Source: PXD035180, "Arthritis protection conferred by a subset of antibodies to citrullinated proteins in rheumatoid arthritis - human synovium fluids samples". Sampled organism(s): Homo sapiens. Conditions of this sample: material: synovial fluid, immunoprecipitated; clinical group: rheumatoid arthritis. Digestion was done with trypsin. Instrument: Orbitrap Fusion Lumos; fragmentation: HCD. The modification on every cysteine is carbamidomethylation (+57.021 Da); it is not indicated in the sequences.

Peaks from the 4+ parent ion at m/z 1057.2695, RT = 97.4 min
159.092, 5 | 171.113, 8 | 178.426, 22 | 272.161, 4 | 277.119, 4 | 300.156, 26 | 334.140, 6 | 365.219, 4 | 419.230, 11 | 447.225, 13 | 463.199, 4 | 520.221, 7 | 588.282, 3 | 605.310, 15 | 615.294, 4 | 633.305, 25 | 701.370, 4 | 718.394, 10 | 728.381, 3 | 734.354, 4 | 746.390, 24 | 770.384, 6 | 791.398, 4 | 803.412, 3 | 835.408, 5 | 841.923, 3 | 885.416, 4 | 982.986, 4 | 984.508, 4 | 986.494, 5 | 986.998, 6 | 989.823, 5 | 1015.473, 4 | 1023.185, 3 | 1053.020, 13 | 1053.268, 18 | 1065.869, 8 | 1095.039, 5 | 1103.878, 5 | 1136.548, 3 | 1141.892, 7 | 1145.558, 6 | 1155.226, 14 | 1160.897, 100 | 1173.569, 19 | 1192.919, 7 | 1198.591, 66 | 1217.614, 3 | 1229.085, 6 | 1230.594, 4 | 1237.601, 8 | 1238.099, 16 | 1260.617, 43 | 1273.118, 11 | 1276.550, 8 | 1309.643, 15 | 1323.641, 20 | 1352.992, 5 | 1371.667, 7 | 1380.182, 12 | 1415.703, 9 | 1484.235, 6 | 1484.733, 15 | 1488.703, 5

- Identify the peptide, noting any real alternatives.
  LGEFWLGNDNIHALTAQGTSELRVDLVDFEDNYQFAK (prob. 99%)

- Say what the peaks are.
  365.219 = y3, 770.384 = y6, 885.416 = y7, 1276.550 = y10, 1488.703 = y12, 986.494 = y16²⁺, 1173.569 = y20²⁺, 1237.601 = y21²⁺, 1273.118 = y22²⁺, 1323.641 = y23²⁺, 1380.182 = y24²⁺, 1415.703 = y25²⁺, 1484.235 = y26²⁺, 989.823 = y26³⁺, 1103.878 = y29³⁺, 1141.892 = y30³⁺, 1160.897 = y31³⁺, 1198.591 = y32³⁺, 1260.617 = y33³⁺, 1309.643 = y34³⁺, 1371.667 = y36³⁺, 171.113 = b2, 300.156 = b3, 447.225 = b4, 633.305 = b5, 746.390 = b6, 803.412 = b7, 734.354 = b13²⁺, 1136.548 = y19-NH3²⁺, 1229.085 = y21-NH3²⁺, 615.294 = b5-H2O, 728.381 = b6-H2O, 272.161 = a3, 419.230 = a4, 605.310 = a5, 718.394 = a6, 1053.020 = p-NH3⁴⁺, 277.119 = EF internal, 334.140 = GEF internal, 463.199 = EFW internal, 520.221 = GEFW internal, 159.092 = immonium W, 986.998 = y16²⁺ iso1, 1053.268 = p-NH3⁴⁺ iso1, 1238.099 = y21²⁺ iso1, 1484.733 = y26²⁺ iso1

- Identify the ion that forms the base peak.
  The ion y31³⁺ accounts for m/z 1160.897: the last 31 residues (GNDNIHALTAQGTSELRVDLVDFEDNYQFAK), charge 3+.

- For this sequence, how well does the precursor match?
  Calc. m/z 1057.2671, error +2.3 ppm.